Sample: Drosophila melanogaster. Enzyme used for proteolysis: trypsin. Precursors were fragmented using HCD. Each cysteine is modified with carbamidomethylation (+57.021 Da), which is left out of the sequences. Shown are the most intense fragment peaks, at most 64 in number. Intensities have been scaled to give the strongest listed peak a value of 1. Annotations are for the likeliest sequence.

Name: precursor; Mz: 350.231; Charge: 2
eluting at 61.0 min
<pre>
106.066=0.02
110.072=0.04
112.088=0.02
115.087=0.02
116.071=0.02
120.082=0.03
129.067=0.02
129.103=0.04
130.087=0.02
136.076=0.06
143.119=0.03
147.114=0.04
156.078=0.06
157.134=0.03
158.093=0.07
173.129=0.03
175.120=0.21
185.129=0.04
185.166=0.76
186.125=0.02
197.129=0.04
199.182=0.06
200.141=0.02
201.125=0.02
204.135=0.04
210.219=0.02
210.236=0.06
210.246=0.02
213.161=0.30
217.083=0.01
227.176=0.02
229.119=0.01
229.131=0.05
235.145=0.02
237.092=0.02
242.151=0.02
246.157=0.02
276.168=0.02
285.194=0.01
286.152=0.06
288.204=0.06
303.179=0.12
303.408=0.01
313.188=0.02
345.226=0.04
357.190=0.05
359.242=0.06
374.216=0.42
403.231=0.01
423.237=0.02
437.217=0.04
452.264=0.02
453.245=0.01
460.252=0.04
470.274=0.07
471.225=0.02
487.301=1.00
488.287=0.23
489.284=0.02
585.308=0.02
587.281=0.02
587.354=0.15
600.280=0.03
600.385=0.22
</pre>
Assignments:
y_1: 175.120
y_2: 246.157
y_3: 303.179
y_4: 374.216
y_5: 487.301
y_6: 600.385
b_2: 213.161
y_1-NH3: 158.093
y_2-NH3: 229.131
y_3-NH3: 286.152
y_4-NH3: 357.190
y_5-NH3: 470.274
a_2: 185.166
internal AG: 129.067
internal LA-CO: 157.134
internal LA: 185.129
internal LL-CO: 199.182
internal LL: 227.176
internal LAG: 242.151
internal LAGA: 313.188
imm R-NH3: 112.088
Candidate peptides: {"VLLAGAR": 0.99}
Theoretical neutral mass: 698.4439 Da
Intensity explained: 70%
Bond coverage: 6 of 6
Precursor neutral mass: 698.447 Da
Order taken from the database: none